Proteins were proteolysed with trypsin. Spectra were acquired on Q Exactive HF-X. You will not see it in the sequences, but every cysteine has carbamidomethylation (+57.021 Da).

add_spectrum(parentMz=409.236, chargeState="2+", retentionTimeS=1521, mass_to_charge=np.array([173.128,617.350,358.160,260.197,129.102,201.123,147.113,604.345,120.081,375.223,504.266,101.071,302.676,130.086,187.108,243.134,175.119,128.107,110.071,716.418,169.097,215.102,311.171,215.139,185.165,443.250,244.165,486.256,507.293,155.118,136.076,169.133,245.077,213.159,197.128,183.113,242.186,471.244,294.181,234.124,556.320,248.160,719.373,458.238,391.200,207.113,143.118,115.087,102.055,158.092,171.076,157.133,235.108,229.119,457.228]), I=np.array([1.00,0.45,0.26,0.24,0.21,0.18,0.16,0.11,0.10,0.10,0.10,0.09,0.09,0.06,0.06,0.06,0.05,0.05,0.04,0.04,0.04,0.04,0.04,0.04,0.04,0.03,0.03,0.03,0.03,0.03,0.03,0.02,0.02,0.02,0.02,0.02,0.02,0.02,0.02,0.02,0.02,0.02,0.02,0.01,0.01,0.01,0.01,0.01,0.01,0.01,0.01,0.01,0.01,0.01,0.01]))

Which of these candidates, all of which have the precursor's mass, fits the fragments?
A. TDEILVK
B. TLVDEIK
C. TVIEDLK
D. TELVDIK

C = TVIEDLK. Match counts for b and y ions: 2 for A, 5 for B, 8 for C and 5 for D.

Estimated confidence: confident, 99%
Annotated peaks: 102.055 immonium E, 129.102 y1-H2O, 130.086 y1-NH3, 147.113 y1, 173.128 a2, 183.113 b2-H2O, 185.165 int. VI-CO, 201.123 b2, 213.159 int. VI, 215.139 int. IE-CO, 229.119 int. DL, 242.186 y2-H2O, 243.134 int. IE, 245.077 int. ED, 260.197 y2, 358.160 int. IED, 375.223 y3, 443.250 b4, 457.228 int. VIED, 471.244 int. IEDL, 486.256 y4-H2O, 504.266 y4, 617.350 y5, 716.418 y6